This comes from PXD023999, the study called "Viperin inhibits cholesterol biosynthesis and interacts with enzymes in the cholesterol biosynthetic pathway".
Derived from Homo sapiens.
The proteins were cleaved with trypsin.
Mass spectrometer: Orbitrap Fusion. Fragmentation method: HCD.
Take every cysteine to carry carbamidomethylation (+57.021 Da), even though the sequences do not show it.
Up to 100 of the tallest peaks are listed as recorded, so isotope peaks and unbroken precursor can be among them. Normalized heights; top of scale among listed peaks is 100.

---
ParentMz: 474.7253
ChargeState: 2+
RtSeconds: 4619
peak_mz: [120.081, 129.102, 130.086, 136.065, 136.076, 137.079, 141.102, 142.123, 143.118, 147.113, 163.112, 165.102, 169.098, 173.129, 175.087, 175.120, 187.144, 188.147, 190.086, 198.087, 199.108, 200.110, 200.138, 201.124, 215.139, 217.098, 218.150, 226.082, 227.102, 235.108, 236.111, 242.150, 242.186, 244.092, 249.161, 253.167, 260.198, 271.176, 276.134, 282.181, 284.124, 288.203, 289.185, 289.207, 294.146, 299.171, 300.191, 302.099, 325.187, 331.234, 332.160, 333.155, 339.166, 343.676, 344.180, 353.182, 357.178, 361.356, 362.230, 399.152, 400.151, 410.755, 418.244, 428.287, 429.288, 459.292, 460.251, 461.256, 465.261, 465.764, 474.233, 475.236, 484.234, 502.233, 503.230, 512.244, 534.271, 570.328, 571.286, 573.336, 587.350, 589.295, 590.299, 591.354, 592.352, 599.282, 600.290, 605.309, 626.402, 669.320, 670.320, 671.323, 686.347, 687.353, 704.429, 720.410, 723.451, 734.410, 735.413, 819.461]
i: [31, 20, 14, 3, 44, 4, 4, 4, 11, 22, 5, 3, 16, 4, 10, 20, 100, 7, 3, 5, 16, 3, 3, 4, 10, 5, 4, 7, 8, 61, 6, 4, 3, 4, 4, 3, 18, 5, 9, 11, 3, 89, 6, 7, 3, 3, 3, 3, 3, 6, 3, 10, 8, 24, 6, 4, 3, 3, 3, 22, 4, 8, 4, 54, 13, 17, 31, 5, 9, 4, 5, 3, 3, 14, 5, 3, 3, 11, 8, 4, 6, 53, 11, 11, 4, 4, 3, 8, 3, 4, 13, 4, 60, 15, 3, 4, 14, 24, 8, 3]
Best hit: DFPEGDIR (confidence 95%)
Mods: none | Chemical formula: C41H61N11O15 | Calculated mass: 947.4349 Da | Share of listed intensity explained: 39% | Neutral mass: 947.436 Da | Residues whose order the peaks leave open: D1-F2, G5-D6
Ion assignments: 120.081: Imm-F, 175.120: y1, 235.108: a2, 236.111: a2+i, 271.176: y2-17, 284.124: internal PEG, 288.203: y2, 289.207: y2+i, 302.099: internal EGD, 332.160: a3, 343.676: y6^2, 344.180: y6^2+i, 399.152: internal PEGD, 460.251: y4, 461.256: y4+i, 571.286: y5-18, 589.295: y5, 590.299: y5+i, 669.320: y6-17, 686.347: y6, 687.353: y6+i
Probable co-eluting peptide: QDLYPALK [z=2] - 147.113: y1, 244.092: b2, 260.198: y2, 331.234: y3, 357.178: b3, 428.287: y4, 591.354: y5, 819.461: y7